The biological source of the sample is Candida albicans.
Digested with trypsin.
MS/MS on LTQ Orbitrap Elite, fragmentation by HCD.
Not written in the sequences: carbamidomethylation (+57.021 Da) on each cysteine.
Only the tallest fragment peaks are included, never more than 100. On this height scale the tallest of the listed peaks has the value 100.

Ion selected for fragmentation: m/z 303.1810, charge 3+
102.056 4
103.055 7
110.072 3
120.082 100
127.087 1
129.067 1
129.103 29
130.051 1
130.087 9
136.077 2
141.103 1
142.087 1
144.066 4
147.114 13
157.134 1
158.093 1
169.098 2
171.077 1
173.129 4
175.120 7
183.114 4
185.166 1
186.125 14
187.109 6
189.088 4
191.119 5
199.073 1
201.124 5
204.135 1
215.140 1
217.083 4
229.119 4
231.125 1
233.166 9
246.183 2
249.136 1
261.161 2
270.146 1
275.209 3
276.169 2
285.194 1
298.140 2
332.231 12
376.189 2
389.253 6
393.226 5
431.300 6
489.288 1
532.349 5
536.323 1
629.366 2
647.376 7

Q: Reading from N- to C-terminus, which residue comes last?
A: K, that is, lysine.

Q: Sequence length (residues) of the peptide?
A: Number of residues: 8.

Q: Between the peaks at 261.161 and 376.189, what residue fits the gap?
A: The distance between the peaks is 115.028, which fits the residue mass of aspartate (D), 115.027.

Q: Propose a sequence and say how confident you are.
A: FLDTVGKK, probability 99%

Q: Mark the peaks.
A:
m/z 147.114: y1
m/z 275.209: y2
m/z 332.231: y3
m/z 431.300: y4
m/z 532.349: y5
m/z 647.376: y6
m/z 261.161: b2
m/z 376.189: b3
m/z 129.103: y1-H2O
m/z 130.087: y1-NH3
m/z 629.366: y6-H2O
m/z 233.166: a2
m/z 173.129: int. TV-CO
m/z 183.114: int. TV-H2O
m/z 186.125: int. GK
m/z 189.088: int. DT-CO
m/z 199.073: int. DT-H2O
m/z 201.124: int. TV
m/z 217.083: int. DT
m/z 229.119: int. LD
m/z 285.194: int. VGK
m/z 120.082: imm(F)

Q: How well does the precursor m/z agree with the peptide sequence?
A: A theoretical m/z of 303.1798 puts the error at +4.1 ppm.

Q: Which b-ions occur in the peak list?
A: b2 and b3.

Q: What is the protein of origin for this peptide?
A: Peroxisomal catalase (CAT1, O13289), residues 77 to 84.

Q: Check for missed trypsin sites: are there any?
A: It contains 1, located after K7.